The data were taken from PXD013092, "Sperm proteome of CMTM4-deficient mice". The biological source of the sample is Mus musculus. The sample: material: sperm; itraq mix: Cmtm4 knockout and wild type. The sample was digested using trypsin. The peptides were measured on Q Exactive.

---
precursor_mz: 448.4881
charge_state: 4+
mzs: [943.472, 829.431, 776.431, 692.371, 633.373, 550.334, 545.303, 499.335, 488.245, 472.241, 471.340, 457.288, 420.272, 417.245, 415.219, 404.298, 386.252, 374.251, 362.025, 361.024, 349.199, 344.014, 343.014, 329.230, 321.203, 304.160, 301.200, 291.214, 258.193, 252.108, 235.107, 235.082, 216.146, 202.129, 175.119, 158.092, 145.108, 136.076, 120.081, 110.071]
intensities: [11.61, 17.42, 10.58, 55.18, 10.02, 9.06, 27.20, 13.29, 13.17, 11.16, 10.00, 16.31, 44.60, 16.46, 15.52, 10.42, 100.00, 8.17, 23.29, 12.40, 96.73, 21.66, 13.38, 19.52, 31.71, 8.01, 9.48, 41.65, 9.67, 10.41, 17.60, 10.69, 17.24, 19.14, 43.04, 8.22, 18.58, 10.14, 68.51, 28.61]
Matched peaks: immonium H at 110.071 | immonium F at 120.081 | cleaved tag at 145.108 | y1-NH3 at 158.092 | y1 at 175.119 | b1 at 216.146 | NH internal at 252.108 | y2 at 304.160 | b2 at 329.230 | b3 at 386.252 | y6++ at 415.219 | y3 at 417.245 | a4 at 471.340 | y7++ at 472.241 | y12+++ at 488.245 | b4 at 499.335 | y4 at 545.303 | y5 at 692.371 | y6 at 829.431 | y7 at 943.472
Sequence: [+144.1021]-ALGISN[+0.9840]FNHFQIER
ID confidence: very likely
Formula: C78[13C]3H123N22[15N]O23 | Monoisotopic mass: 1789.9233 Da | Matched intensity: 55% | Cleavages seen: 11 of 13 | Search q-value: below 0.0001 | Source protein: Aldo-keto reductase family 1 member B7 (Akr1b7, P21300) | Residues the ladder does not order: S5-F7